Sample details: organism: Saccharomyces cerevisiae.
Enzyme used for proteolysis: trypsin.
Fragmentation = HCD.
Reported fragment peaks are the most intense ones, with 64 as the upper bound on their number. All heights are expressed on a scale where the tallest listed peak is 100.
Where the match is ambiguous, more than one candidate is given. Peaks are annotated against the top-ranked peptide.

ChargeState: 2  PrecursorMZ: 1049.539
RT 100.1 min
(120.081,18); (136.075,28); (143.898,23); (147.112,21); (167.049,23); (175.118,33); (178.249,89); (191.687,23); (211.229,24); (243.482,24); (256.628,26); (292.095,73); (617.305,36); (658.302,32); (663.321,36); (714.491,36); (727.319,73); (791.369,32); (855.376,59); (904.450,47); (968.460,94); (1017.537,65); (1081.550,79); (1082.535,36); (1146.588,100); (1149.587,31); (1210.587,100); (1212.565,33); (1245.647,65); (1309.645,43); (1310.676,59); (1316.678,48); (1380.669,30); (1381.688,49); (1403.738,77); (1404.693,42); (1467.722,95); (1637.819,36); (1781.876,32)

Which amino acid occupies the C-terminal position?
It is arginine (R).

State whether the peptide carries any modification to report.
Yes - oxidation on M4 and oxidation on M17.

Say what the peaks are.
175.118 -> y1 +R | 727.319 -> y6 | 855.376 -> y7 +Q | 968.460 -> y8 +I | 1081.550 -> y9 +I | 1210.587 -> y10 +E | 1309.645 -> y11 +V | 1380.669 -> y12 +A | 1467.722 -> y13 +S | 1637.819 -> y15 +GL | 1017.537 -> b10 | 663.321 -> y6-CH4SO | 1146.588 -> y10-CH4SO | 292.095 -> internal-SM(ox)G | 136.075 -> Y immonium

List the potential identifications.
LISM(ox)GLSAVEIIQGYNM(ox)AR
Probability: 99%

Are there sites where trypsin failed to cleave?
None.

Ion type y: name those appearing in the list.
y1, y6, y7, y8, y9, y10, y11, y12, y13 and y15.

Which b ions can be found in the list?
b10.

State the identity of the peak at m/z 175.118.
The peak at m/z 175.118 is y1: the last residue (R), charge 1+.